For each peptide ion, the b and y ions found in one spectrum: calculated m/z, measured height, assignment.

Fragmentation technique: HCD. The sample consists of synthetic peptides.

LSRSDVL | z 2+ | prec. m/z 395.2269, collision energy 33
132.10 200 y1
280.15 40 b5++
357.22 20 b3
559.28 999 b5
589.33 20 y5
658.35 160 b6
676.36 110 y6

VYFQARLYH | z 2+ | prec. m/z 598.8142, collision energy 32
156.08 606 y1
263.14 328 b2
319.14 115 y2
467.75 540 y7++
549.28 311 y8++
659.36 295 y5
765.40 147 b6
787.42 459 y6
878.49 115 b7
934.49 999 y7
1041.55 295 b8
1097.55 279 y8

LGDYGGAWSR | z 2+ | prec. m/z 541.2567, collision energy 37
171.11 230 b2
175.12 170 y1
262.15 80 y2
286.14 380 b3
448.23 110 y3
519.27 80 y4
576.29 250 y5
633.31 999 y6
796.37 649 y7
911.40 280 y8
968.42 629 y9

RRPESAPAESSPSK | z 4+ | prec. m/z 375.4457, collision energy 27
147.11 40 y1
166.10 20 y3++
209.62 10 y4++
234.14 70 y2
270.16 20 b4++
313.67 60 b5++
331.20 310 y3
349.19 999 b6++
397.72 120 b7++
418.23 90 y4
433.24 749 b8++
497.76 260 b9++
505.26 190 y5
541.27 50 b10++
634.30 50 y6
705.34 10 y7